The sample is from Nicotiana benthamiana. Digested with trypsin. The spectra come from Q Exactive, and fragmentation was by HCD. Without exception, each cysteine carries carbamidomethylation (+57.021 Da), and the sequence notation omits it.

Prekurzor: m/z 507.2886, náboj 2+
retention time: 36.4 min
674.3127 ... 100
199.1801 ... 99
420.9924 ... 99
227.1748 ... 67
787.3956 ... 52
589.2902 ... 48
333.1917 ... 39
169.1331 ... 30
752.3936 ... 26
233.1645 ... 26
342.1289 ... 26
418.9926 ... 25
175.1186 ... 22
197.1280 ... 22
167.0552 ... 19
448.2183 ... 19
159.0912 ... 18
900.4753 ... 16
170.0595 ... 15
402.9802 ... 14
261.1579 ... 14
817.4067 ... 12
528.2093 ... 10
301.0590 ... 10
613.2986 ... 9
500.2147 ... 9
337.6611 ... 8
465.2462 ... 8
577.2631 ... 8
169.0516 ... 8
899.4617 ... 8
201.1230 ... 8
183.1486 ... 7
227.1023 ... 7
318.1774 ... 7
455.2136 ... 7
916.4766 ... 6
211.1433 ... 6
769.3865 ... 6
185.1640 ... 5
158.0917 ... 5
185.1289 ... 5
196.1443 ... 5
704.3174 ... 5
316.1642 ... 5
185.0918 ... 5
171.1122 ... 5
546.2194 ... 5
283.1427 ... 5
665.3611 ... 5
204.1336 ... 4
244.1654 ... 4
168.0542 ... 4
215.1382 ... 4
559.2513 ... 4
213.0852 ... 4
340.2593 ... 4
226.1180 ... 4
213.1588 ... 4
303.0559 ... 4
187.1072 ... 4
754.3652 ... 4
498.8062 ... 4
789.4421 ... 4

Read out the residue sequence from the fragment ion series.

The neutral mass calculated from the precursor m/z 507.2886 and charge 2+ is 1012.563 Da.

y ions, from the C-terminus, starting at water plus a proton (19.018):
y2 333.1917: +314.1739 = a gap that may be K + W (this step gives no order)
y3 448.2183: +115.0266 = D
y4 577.2631: +129.0448 = E
y5 674.3127: +97.0496 = P
y6 787.3956: +113.0829 = L/I
y7 900.4753: +113.0797 = L/I
What remains between the final y ion and the whole peptide (MH+)? 113.09 = L/I

b fragments, read from the N-terminus, starting with one proton (1.007):
b2 227.1748: +226.1675 = a mass that would fit L/I + L/I
b3 340.2593: +113.0845 = L/I

These singly charged ions give only part of the sequence: LLLPED[314.1739]. L = Leu or Ile.

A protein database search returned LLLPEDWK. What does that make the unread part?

WK weighs 314.174, for the gap of 314.1739.
Calculated mass 1012.559 Da; observed 1012.563 Da.

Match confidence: high
Ion assignments: immonium W = 159.0912; LP-CO internal = 183.1486; a2 = 199.1801; LP internal = 211.1433; PE internal = 227.1023; b2 = 227.1748; y2-NH3 = 316.1642; y2 = 333.1917; y5++ = 337.6611; b3 = 340.2593; PED internal = 342.1289; y3 = 448.2183; LPED internal = 455.2136; PEDW internal = 528.2093; y4-H2O = 559.2513; y4 = 577.2631; y5 = 674.3127; y6-H2O = 769.3865; y6 = 787.3956; y7 = 900.4753